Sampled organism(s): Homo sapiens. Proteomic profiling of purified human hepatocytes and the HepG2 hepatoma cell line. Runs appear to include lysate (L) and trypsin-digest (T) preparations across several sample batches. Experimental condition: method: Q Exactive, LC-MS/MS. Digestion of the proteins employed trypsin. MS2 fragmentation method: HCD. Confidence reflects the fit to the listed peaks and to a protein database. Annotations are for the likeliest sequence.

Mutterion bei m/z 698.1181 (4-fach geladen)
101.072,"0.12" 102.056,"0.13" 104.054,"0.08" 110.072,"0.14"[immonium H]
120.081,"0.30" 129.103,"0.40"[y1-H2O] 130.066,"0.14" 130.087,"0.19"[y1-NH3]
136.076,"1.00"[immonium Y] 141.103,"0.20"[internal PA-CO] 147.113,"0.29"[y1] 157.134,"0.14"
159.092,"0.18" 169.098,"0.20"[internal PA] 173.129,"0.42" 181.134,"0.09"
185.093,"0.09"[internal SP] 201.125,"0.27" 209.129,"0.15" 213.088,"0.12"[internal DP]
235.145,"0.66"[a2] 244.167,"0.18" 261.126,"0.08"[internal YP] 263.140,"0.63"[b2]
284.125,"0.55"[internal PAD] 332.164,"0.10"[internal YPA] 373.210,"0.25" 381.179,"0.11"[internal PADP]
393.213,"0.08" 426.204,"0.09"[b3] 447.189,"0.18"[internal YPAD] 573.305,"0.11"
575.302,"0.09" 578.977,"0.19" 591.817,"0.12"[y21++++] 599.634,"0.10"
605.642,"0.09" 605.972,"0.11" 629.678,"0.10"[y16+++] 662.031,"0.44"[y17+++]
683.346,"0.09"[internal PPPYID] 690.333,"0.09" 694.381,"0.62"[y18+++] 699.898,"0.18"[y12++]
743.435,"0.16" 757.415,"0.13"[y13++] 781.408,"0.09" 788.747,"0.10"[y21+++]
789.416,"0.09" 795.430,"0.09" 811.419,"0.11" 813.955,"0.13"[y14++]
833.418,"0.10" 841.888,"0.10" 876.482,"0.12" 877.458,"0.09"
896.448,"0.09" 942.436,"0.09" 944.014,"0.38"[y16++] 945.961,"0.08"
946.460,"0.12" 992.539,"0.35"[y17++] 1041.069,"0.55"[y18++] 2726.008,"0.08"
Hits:
  VYYPADPPPYIDGIRINSPHYLTK	strong, 90%
PTMs: none | Error: +7.5 ppm | Explained intensity: 63% | Protein match: Calpain-7 (CAPN7, Q9Y6W3) | Residues: 618-641 | Taxon: Homo sapiens | Measured neutral mass: 2788.443 Da | Order not shown by the fragments: V1-Y2, P4-D6, P9-Y10, G13-T23